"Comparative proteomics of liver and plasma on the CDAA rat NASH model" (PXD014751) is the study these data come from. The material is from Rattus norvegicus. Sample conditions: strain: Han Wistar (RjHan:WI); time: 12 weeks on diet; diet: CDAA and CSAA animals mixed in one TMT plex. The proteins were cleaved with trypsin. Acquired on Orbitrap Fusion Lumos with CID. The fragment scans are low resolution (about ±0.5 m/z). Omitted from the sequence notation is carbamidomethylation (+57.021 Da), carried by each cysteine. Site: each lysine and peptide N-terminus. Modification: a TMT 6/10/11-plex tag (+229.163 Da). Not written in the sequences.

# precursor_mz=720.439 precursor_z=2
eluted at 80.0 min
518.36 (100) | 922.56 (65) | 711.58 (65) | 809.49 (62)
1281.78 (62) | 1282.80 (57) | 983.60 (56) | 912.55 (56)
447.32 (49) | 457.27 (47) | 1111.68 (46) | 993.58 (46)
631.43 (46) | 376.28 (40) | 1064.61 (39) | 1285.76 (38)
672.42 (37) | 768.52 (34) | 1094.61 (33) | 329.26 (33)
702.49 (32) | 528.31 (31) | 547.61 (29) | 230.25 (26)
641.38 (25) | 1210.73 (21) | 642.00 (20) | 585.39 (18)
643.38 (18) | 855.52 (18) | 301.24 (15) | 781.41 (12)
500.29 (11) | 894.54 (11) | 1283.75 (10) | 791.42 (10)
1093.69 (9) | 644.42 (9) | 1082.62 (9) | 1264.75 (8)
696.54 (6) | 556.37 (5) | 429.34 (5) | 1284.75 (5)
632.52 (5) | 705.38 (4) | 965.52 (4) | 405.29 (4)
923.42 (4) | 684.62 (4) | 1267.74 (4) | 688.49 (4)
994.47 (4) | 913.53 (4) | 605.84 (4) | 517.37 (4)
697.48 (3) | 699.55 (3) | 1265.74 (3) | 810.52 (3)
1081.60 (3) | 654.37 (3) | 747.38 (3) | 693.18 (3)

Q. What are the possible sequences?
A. VQAGSHIAAK (prob. 0.99)

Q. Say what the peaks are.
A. a1 = 301.24, b1 = 329.26, y1 = 376.28, b6++ = 405.29, y2 = 447.32, b2 = 457.27, a3 or y3-H2O = 500.29, y3 = 518.36, b3 = 528.31, y9-H2O++ = 547.61, y9++ = 556.37, b4 = 585.39, y4 = 631.43, y4 iso1 = 632.52, b5-H2O = 654.37, b5 = 672.42, parent-H2O++ = 711.58, y5 = 768.52, a6 = 781.41, b6-H2O = 791.42, b6 = 809.49, b6 iso1 = 810.52, y6 = 855.52, y7-H2O or a7 = 894.54, y7 = 912.55, y7 iso1 = 913.53, b7 = 922.56, b7 iso1 = 923.42, y8 = 983.60, b8 = 993.58, b8 iso1 = 994.47, b9 = 1064.61, y9-H2O = 1093.69, y9 = 1111.68

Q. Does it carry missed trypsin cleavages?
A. No missed cleavages.

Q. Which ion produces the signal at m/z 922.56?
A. The annotation at m/z 922.56 is b7, which stands for the first 7 residues (VQAGSHI), charge 1+.

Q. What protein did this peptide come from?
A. Catalase (Cat, P04762), residues 513 to 522.

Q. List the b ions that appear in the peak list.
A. b1, b2, b3, b4, b5, b6, b7, b8 and b9.